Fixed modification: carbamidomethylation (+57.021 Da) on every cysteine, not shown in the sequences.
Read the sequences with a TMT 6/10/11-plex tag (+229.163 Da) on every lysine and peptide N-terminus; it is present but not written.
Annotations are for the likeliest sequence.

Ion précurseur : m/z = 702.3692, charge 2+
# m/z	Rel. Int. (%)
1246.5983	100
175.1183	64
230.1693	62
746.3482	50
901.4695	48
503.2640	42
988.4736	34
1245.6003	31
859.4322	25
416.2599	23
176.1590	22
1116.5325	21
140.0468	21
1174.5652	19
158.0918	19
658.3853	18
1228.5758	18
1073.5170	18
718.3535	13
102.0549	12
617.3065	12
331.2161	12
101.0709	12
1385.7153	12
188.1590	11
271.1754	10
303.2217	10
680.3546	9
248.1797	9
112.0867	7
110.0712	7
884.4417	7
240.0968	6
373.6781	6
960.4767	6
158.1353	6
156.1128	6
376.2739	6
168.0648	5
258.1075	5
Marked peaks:
  175.1183 y1 +R
  416.2599 y3 +QL
  658.3853 y5 +LE
  901.4695 y7 +NE
  1073.5170 y9 +GD
  331.2161 b1 +T
  503.2640 b3 +GD
  617.3065 b4 +N
  746.3482 b5 +E
  859.4322 b6 +L
  988.4736 b7 +E
  1116.5325 b8 +Q
  158.0918 y1-NH3
  271.1754 y2-NH3
  884.4417 y7-NH3
  303.2217 a1
  718.3535 a5
  960.4767 a7
  240.0968 internal EQ-H2O
  258.1075 internal EQ
  101.0709 imm. Q
  102.0549 imm. E
  112.0867 imm. R-NH3
  230.1693 intact tag
Sequences that fit:
#1 TGDNELEQLR 0.99
Mods: only the fixed ones
Chemical formula: C55[13C]4H99N16[15N]O22
Calculated mass: 1402.7255 Da
Matched intensity: 65%
Bonds covered: 8 of 9
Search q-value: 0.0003

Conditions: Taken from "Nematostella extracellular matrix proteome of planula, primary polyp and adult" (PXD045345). This sample is of Nematostella vectensis origin. Digestion: trypsin. Data were collected on Q Exactive.